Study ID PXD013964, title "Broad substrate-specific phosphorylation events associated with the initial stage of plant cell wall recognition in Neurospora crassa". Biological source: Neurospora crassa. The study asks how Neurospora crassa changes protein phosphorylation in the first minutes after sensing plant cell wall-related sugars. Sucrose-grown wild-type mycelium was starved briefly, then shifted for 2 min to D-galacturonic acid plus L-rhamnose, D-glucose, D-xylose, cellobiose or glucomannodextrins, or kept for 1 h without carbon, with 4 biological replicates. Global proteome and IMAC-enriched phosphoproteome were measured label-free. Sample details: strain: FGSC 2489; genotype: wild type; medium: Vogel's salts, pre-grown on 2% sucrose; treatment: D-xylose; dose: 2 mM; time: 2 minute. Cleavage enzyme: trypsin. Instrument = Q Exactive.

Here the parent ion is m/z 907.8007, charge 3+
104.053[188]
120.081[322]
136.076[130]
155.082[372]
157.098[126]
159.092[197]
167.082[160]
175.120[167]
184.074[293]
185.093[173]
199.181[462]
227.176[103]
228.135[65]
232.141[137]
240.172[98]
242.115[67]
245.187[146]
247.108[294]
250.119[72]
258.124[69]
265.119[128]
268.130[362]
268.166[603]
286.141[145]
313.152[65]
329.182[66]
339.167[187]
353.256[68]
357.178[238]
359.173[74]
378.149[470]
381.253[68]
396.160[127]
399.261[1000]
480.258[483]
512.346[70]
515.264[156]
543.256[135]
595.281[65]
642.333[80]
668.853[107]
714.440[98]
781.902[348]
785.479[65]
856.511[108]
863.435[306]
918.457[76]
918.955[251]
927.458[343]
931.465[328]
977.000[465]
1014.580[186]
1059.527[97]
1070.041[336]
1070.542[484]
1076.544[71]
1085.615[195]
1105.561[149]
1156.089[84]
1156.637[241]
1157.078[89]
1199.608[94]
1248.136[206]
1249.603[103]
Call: IIPSTAWVQYPELFPVREDFASR
ID confidence: firm, 99%
Not ruled out: none close
Chemical formula: C128H189N31O35
Precursor error: -5.9 ppm
Intensity explained: 48%
Bonds covered: 14 of 22
Protein: Glycine cleavage system P protein (NCU02475, Q7SG89)
Position in protein: 65-87
Neutral mass: 2720.380 Da
Order not shown by the fragments: P11-E12, L13-F14, P15-E18, F20-S22
Explained peaks:
1070.542,y17 2+ 13C
480.258,y4
977.000,y16 2+
199.181,a2
268.130,int PST-H2O
781.902,y13 2+
927.458,y15 2+
1070.041,y17 2+
120.081,Imm-F
863.435,y14 2+
918.955,y15-NH3 2+
357.178,int PSTA
1248.136,y21 2+
159.092,Imm-W
175.120,y1
1105.561,y18 2+
286.141,int PST
543.256,int PSTAW
136.076,Imm-Y
668.853,y11 2+
227.176,b2
1059.527,y9-NH3
1199.608,y20 2+
1156.089,y19 2+
918.457,y15-H2O 2+
359.173,int TAW
1076.544,y9
595.281,y5